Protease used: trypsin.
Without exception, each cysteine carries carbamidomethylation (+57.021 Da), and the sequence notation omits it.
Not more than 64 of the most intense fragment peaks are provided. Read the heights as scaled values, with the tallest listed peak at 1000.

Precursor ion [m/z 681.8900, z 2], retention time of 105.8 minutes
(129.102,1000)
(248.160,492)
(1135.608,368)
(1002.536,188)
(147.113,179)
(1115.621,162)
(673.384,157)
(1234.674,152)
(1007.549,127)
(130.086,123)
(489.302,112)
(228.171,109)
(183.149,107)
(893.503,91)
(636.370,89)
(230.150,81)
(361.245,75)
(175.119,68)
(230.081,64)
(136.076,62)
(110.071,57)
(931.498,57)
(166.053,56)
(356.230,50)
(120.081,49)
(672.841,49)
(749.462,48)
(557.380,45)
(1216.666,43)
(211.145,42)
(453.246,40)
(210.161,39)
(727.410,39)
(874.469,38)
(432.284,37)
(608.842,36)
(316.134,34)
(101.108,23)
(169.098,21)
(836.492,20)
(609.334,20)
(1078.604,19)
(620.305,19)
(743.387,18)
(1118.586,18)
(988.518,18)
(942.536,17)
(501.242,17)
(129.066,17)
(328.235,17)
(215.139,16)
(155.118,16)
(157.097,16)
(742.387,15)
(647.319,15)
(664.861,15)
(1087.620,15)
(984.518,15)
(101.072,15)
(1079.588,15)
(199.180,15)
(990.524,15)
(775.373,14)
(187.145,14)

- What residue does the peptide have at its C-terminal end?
  Lysine [K].

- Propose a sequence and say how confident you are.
  1. KVGANGSLFGAITK, 99%

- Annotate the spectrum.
  m/z 101.072: internal GA-CO
m/z 101.108: a1
m/z 120.081: F immonium
m/z 129.066: internal GA
m/z 129.102: y1-H2O
m/z 130.086: y1-NH3
m/z 147.113: y1
m/z 157.097: internal VG
m/z 187.145: internal IT-CO
m/z 210.161: b2-H2O
m/z 211.145: b2-NH3
m/z 215.139: internal IT
m/z 228.171: b2
m/z 230.150: y2-H2O
m/z 248.160: y2
m/z 328.235: a4
m/z 356.230: b4
m/z 361.245: y3
m/z 432.284: y4
m/z 453.246: b5-NH3
m/z 489.302: y5
m/z 608.842: b13²⁺
m/z 609.334: y13-NH3²⁺
m/z 636.370: y6
m/z 673.384: p-NH3²⁺
m/z 727.410: b8
m/z 749.462: y7
m/z 836.492: y8
m/z 874.469: b9
m/z 893.503: y9
m/z 931.498: b10
m/z 984.518: b11-H2O
m/z 990.524: y10-NH3
m/z 1002.536: b11
m/z 1007.549: y10
m/z 1078.604: y11
m/z 1087.620: a12
m/z 1115.621: b12
m/z 1118.586: y12-NH3
m/z 1135.608: y12
m/z 1216.666: b13
m/z 1234.674: y13

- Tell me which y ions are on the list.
  y1, y2, y3, y4, y5, y6, y7, y8, y9, y10, y11, y12 and y13.